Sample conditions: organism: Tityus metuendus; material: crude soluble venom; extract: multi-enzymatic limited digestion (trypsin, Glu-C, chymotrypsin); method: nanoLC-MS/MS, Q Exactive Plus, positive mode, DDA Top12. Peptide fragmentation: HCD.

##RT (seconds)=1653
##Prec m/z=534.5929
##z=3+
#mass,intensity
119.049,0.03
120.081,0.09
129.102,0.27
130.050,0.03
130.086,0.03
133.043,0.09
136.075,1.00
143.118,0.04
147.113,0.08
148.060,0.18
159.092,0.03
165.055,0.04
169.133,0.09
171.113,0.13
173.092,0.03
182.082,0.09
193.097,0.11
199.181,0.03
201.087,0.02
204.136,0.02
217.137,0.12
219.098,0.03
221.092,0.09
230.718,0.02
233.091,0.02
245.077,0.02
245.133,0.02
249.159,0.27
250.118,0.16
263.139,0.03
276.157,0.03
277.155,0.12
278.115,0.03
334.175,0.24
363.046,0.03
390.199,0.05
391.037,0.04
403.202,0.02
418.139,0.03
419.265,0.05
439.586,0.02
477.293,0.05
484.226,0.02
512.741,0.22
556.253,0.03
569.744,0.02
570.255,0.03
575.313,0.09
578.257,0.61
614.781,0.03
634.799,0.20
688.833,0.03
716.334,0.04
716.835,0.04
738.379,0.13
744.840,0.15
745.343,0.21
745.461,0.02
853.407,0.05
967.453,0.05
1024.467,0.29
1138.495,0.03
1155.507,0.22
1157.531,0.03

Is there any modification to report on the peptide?
No modification to report.

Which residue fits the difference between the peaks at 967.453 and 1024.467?
The residue matching the gap of 57.014 is glycine (G), residue mass 57.021.

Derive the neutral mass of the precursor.
1600.757 Da = 3 × (m/z − 1.00728).

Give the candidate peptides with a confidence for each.
- LGYIMGNDYGKNEK, probability 0.99

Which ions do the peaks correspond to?
147.113 y1 +K, 276.157 y2 +E, 390.199 y3 +N, 575.313 y5 +GK, 738.379 y6 +Y, 853.407 y7 +D, 967.453 y8 +N, 484.226 y8^2, 1024.467 y9 +G, 512.741 y9^2, 1155.507 y10 +M, 578.257 y10^2, 634.799 y11^2 +I, 716.334 y12^2 +Y, 744.840 y13^2 +G, 171.113 b2 +LG, 334.175 b3 +Y, 129.102 y1-H2O, 130.086 y1-NH3, 1138.495 y10-NH3, 569.744 y10-NH3^2, 143.118 a2, 193.097 internal-GY-CO, 217.137 internal-IM-CO, 221.092 internal-GY, 245.133 internal-IM, 249.159 internal-YI-CO, 277.155 internal-YI, 418.139 internal-MGND, 136.075 imm(Y), 716.835 y12^2 iso1, 745.343 y13^2 iso1

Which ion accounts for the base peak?
The signal at m/z 136.075 corresponds to imm(Y), namely the immonium ion of tyrosine.

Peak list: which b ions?
b2 and b3.

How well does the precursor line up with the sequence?
Using the theoretical m/z of 534.5925, one obtains an error of +0.8 ppm.

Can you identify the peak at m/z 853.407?
m/z 853.407 corresponds to y7, i.e. the last 7 residues (DYGKNEK), charge 1+.